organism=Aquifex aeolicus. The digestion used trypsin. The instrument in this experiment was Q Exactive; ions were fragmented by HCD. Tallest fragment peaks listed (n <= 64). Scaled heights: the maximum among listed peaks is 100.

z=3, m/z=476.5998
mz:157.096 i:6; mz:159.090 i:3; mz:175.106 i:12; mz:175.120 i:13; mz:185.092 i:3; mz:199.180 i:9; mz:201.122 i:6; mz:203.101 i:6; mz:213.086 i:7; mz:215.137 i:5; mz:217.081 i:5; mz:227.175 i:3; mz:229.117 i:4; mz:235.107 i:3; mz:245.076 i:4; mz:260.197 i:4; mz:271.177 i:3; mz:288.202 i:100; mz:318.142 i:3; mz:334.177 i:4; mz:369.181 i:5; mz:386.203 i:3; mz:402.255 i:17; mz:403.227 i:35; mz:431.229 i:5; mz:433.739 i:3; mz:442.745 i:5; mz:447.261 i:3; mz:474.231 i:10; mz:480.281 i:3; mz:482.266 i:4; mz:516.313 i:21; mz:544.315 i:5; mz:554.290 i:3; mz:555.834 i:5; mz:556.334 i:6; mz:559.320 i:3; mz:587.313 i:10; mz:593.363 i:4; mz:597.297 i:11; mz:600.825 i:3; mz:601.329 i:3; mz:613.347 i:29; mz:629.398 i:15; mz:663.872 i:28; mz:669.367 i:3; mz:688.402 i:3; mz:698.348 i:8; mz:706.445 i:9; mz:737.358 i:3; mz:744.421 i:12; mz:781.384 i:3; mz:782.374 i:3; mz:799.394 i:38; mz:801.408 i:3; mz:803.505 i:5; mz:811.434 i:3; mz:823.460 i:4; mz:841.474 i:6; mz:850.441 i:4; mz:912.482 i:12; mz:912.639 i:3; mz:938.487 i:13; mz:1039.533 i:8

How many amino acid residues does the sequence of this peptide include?
The peptide is 12 residues long.

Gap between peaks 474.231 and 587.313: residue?
Delta = 113.082; match: leucine or isoleucine (L/I) (residue mass 113.084).

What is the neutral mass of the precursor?
Applying (m/z − 1.00728) × 3 yields 1426.778 Da.

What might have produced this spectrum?
* TTDRLPDLIDLR	near certain

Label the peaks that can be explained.
ion	m/z
a2+	175.106
y1+	175.120
b2-H2O+	185.092
internal-LI-CO	199.180
internal-DL-CO	201.122
b2+	203.101
internal-PD	213.086
internal-TD	217.081
internal-LI	227.175
internal-DL	229.117
y2-NH3+	271.177
y2+	288.202
b6-NH3++	334.177
y3-NH3+	386.203
y3+	403.227
b4+	474.231
y4+	516.313
y9++	555.834
y9++ 13C	556.334
a5+	559.320
b5+	587.313
y10++	613.347
y5+	629.398
y11++	663.872
y6+	744.421
b7-H2O+	781.384
b7-NH3+	782.374
b7+	799.394
y7-H2O+	823.460
y7+	841.474
b8+	912.482

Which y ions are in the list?
y1, y2, y3, y4, y5, y6, y7, y9, y10 and y11.

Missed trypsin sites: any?
1, located after R4.

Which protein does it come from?
RNA ligase (aq_1106, O67191), residues 105 to 116.

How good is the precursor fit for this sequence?
The calculated m/z is 476.5999, so the error is -0.3 ppm.